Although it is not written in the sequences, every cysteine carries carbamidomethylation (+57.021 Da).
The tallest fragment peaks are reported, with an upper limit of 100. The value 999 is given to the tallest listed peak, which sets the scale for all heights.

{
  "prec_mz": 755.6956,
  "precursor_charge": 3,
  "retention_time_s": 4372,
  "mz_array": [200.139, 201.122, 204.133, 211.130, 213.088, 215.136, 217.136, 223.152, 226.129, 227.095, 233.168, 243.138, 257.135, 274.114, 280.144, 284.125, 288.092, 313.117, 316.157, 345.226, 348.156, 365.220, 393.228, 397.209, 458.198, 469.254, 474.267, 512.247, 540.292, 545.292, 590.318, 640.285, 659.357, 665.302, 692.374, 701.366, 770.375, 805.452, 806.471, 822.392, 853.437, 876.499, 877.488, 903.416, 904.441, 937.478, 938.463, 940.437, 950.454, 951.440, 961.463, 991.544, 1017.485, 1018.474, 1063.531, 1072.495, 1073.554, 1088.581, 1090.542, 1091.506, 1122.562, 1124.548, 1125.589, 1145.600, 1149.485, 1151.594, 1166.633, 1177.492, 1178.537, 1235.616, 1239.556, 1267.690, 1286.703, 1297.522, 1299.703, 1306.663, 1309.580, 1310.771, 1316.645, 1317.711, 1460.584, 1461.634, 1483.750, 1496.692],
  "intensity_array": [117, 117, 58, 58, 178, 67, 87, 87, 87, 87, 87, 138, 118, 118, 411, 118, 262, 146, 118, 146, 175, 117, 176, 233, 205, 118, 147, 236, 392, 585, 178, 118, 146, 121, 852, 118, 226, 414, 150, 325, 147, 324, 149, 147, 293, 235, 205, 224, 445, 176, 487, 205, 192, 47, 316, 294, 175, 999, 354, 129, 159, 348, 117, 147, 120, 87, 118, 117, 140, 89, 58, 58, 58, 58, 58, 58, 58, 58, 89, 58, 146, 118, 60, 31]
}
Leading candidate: AAHIFFTDNCPDALFAEIGR
Reliability: 0.99
Modified residues: only the fixed ones
Calculated mass: 2264.0684 Da
Precursor error: -1.5 ppm
Backbone bonds with an ion: 10 of 19
Observed mass: 2264.065 Da
Matched peaks: 345.226 = y3, 474.267 = y4, 692.374 = y6, 805.452 = y7, 876.499 = y8, 1088.581 = y10, 280.144 = b3, 393.228 = b4, 540.292 = b5, 1017.485 = b9, 1177.492 = b10, 284.125 = int PDA, 348.156 = int FAE, 397.209 = int PDAL, 469.254 = int AHIF, 545.292 = int HIFF

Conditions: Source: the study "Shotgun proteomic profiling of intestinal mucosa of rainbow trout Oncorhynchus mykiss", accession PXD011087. The biological material was derived from Oncorhynchus mykiss. Recorded for this sample: material: posterior intestinal mucosa; treatment: Yersinia ruckeri biotype 1 (CSF007-82) bath exposure; time: 3 days post exposure; extract: FASP tryptic digest. Digestion enzyme: trypsin. The spectra were recorded on TripleTOF 5600.